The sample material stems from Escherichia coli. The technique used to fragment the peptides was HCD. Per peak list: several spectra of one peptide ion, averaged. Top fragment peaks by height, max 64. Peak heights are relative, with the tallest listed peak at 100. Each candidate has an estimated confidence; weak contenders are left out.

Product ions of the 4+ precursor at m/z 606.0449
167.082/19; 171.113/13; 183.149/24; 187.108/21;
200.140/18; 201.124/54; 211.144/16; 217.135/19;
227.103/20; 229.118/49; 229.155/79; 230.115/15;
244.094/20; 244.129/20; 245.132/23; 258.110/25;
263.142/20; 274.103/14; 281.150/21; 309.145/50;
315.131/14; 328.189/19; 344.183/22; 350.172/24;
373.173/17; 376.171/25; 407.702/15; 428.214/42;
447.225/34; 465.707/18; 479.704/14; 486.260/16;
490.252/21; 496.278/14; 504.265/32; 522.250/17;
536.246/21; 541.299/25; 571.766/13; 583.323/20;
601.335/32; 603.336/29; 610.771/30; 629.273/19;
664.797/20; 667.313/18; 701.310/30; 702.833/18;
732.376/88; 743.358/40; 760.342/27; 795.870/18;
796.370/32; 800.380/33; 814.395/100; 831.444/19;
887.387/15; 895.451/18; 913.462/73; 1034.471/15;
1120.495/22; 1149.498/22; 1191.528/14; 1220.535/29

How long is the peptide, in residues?
Length: 21 residues.

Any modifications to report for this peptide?
None.

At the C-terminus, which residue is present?
Residue: methionine (M).

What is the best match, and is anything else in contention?
DIKPFMVADALADFSRDEHLM 99%

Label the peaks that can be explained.
a2 201.124, b2 229.118, y2-H2O 245.132, int ADA 258.110, y2 263.142, int PFM 376.171, int LADF 447.225, int KPFM 504.265, b5-H2O 583.323, b5 601.335, y10++ 610.771, y11++ 667.313, y12++ 702.833, b6 732.376, y13++ 760.342, y14++ 795.870, y14++ M+1 796.370, y6 800.380, b7 831.444, y8 1034.471, y9 1149.498, y10 1220.535

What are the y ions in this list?
y2, y6, y8, y9, y10, y11, y12, y13 and y14.

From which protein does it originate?
Enterobactin synthase component B (entB, P0ADI4), residues 168 to 188.

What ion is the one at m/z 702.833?
m/z: 702.833 | Ion: y12++ | Description: the last 12 residues (ALADFSRDEHLM), charge 2+

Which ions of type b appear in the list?
b2, b5, b6 and b7.